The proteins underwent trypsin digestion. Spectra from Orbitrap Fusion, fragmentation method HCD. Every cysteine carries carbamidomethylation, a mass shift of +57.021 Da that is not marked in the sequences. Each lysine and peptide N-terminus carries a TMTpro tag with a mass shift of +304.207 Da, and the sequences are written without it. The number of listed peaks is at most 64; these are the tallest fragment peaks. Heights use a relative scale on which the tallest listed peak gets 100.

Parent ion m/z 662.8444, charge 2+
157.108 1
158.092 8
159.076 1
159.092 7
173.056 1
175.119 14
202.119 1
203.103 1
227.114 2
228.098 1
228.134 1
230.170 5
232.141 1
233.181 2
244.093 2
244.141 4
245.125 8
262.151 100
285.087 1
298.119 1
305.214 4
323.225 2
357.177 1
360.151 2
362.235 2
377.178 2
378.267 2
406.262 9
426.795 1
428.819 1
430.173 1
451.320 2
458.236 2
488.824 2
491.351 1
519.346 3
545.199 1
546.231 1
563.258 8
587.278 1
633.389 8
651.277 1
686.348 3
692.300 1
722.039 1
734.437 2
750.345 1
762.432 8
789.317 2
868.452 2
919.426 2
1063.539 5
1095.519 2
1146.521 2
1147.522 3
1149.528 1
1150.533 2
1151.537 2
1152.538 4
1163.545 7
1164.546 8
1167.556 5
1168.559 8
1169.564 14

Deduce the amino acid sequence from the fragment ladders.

The precursor at m/z 662.8444, charge 2+, has a neutral mass of 1323.674 Da.

y series (read from the C-terminus; start 19.018, water plus a proton):
y1 175.119: +156.101 = R
y2 262.151: +87.032 = S
y3 377.178: +115.027 = D
y4 563.258: +186.080 = W
y5 692.300: +129.042 = E
y7 919.426: +227.126 = a mass that would fit A + R, or L/I + N, or Q + V
From the final y ion to the whole peptide (MH+): 405.26 = T with the terminal +304.21

The b series is read from the N-terminus and starts from a proton (1.007):
b1 406.262: +405.255 = T with the terminal +304.21
b2 519.346: +113.084 = L/I
b3 633.389: +114.043 = N
b4 762.432: +129.043 = E
b6 1063.539: +301.107 = a mass that would fit D + W
Going from the last b ion to the whole peptide (MH+ minus water): 243.13 = a mass that would fit R + S

Matched to TLNEWDSR, 1323.674 Da calc. The ladders do not distinguish L from I.

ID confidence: confident, 99%
Peaks accounted for: 157.108: y1-H2O, 158.092: y1-NH3, 159.092: W immonium, 175.119: y1, 228.134: int LN, 244.093: int NE, 244.141: y2-H2O, 245.125: y2-NH3, 262.151: y2, 305.214: tag ion, 357.177: int LNE, 360.151: y3-NH3, 377.178: y3, 378.267: a1, 406.262: b1, 430.173: int NEW, 491.351: a2, 519.346: b2, 545.199: int NEWD, 546.231: y4-NH3, 563.258: y4, 633.389: b3, 692.300: y5, 734.437: a4, 762.432: b4, 789.317: y6-NH3, 919.426: y7, 1063.539: b6